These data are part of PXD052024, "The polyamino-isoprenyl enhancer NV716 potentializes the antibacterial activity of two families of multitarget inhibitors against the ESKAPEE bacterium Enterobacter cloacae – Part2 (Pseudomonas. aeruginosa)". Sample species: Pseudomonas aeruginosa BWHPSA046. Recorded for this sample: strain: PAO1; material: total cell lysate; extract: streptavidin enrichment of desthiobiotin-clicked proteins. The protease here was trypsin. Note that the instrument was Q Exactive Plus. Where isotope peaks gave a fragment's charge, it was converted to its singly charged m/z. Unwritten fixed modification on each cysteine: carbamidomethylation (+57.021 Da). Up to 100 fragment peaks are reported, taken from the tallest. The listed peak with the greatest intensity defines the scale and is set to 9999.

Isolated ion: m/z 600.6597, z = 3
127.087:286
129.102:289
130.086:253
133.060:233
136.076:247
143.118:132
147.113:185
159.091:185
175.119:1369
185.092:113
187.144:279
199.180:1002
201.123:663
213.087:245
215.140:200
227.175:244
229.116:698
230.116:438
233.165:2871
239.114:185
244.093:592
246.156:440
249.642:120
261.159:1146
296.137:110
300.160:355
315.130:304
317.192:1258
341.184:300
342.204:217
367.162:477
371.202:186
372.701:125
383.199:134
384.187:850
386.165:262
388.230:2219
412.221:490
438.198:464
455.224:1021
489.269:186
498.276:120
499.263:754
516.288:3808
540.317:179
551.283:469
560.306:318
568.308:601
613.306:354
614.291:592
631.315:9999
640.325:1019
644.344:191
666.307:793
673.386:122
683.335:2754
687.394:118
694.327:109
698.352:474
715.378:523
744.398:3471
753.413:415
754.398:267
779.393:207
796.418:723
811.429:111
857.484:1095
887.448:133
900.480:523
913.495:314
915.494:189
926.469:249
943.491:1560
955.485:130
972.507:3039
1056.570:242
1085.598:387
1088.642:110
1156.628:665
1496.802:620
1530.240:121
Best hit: FLPDK(+43.01)AIDLIDQAAAR (confidence 90%)
PTMs: carbamylation on K5
Molecular formula: C80H130N22O25
Calculated monoisotopic mass: 1798.9577 Da
Error: -0.3 ppm
Share of listed intensity explained: 80%
Bond coverage: 12 of 15
Measured neutral mass: 1798.957 Da
Order not fixed by the main ion series: F1-L2, P3-K5
Annotation: 175.12: y1+, 246.16: y2+, 317.19: y3+, 388.23: y4+, 516.29: y5+, 631.32: y6+, 744.40: y7+, 372.70: y7++, 857.48: y8+, 972.51: y9+, 1085.60: y10+, 1156.63: y11+, 261.16: b2+, 644.34: b5+, 715.38: b6+, 943.49: b8+, 1056.57: b9+, 371.20: y4-NH3+, 499.26: y5-NH3+, 613.31: y6-H2O+, 614.29: y6-NH3+, 955.49: y9-NH3+, 455.22: b4-H2O+, 698.35: b6-NH3+, 811.43: b7-NH3+, 926.47: b8-NH3+, 233.17: a2+, 915.49: a8+, 900.48: precursor++, 185.09: internal PD-CO, 199.18: internal LI-CO, 201.12: internal ID-CO, 213.09: internal PD, 227.18: internal LI, 229.12: internal ID, 244.09: internal DQ, 315.13: internal DQA, 342.20: internal IDL, 384.19: internal PDK(+43.01), 386.17: internal DQAA, 568.31: internal PDK(+43.01)AI, 683.34: internal PDK(+43.01)AID